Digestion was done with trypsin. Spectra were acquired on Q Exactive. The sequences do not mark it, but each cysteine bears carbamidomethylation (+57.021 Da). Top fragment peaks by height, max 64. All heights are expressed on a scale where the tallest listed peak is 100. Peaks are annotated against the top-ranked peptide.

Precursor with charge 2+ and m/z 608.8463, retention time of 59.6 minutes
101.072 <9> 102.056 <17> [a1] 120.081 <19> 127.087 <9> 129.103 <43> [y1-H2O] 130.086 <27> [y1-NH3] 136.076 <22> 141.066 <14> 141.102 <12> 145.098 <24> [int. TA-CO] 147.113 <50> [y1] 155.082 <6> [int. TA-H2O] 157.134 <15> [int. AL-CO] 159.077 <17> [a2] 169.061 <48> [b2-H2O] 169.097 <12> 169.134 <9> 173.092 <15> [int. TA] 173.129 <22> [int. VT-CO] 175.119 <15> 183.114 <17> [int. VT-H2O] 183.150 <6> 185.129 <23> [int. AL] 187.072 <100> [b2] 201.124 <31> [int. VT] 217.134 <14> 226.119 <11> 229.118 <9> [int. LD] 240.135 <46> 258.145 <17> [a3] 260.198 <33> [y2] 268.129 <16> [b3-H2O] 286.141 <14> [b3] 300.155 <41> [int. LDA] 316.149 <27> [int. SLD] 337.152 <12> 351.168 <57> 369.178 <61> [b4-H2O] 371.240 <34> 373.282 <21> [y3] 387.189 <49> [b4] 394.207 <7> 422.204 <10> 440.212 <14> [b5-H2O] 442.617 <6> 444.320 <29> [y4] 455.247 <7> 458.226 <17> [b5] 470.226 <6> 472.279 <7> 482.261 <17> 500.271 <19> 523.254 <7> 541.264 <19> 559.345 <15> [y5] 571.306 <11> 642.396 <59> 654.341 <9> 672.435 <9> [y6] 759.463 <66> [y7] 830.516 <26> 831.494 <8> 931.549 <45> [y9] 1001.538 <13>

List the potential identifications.
EGVTASLDALIK (confidence 99%)

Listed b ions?
b2, b3, b4 and b5.

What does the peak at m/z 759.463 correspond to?
The ion y7 accounts for m/z 759.463: the last 7 residues (SLDALIK), charge 1+.

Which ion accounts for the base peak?
The ion observed at m/z 187.072 is b2. It represents the first 2 residues (EG), charge 1+.

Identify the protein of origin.
V-type proton ATPase subunit E (HMPREF9195_00221, A0AA87NSX1, Treponema medium), residues 81 to 92.